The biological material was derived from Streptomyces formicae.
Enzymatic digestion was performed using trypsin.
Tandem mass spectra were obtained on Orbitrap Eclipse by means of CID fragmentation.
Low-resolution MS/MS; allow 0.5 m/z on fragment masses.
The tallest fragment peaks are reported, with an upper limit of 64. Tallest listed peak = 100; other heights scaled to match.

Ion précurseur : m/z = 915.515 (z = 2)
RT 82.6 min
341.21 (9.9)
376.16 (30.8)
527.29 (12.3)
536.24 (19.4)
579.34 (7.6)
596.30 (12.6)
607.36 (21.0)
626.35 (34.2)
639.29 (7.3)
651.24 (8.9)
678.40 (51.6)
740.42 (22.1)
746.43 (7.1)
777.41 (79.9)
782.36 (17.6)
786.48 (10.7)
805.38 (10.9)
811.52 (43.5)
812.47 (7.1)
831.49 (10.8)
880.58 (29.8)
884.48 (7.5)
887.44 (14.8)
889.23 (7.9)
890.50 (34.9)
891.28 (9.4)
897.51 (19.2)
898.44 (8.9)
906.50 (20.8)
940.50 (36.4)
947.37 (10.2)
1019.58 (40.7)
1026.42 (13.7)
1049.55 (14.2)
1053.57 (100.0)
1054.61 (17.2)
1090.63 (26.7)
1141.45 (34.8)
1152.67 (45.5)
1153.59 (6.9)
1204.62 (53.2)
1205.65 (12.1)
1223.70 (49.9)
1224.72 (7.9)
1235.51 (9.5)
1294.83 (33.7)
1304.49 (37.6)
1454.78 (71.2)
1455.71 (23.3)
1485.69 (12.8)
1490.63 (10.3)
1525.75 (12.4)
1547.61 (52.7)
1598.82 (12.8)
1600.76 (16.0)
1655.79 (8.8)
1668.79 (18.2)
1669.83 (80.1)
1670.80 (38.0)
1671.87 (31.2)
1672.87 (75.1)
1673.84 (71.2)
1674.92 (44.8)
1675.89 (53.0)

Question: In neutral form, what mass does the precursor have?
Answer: 1829.015 Da = 2 × (m/z − 1.00728).

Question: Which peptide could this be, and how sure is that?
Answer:
* (tmtpro)-AC(cam)AAVLEANPLALGR 0.99

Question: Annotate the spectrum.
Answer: b1 = 376.16 | y10++ = 527.29 | b2 = 536.24 | a3 = 579.34 | b3 = 607.36 | y6 = 626.35 | b4 = 678.40 | y7 = 740.42 | b5 = 777.41 | y8 = 811.52 | y8 iso1 = 812.47 | b6 = 890.50 | precursor-H2O++ = 906.50 | y9 = 940.50 | b7 = 1019.58 | y10 = 1053.57 | y10 iso1 = 1054.61 | b8 = 1090.63 | y11 = 1152.67 | y11 iso1 = 1153.59 | b9 = 1204.62 | y12 = 1223.70 | y12 iso1 = 1224.72 | y13 = 1294.83 | y14 = 1454.78 | y14 iso1 = 1455.71 | b12 = 1485.69 | b13 = 1598.82 | b14 = 1655.79

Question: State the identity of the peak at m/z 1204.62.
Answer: m/z 1204.62 is labelled b9, which refers to the first 9 residues (ACAAVLEAN), charge 1+.

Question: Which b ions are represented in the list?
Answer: b1, b2, b3, b4, b5, b6, b7, b8, b9, b12, b13 and b14.

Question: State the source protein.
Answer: aminodeoxychorismate lyase (KY5_1331c, A0A291Q3R9), residues 71 to 85.

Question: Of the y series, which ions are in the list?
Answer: y6, y7, y8, y9, y10, y11, y12, y13 and y14.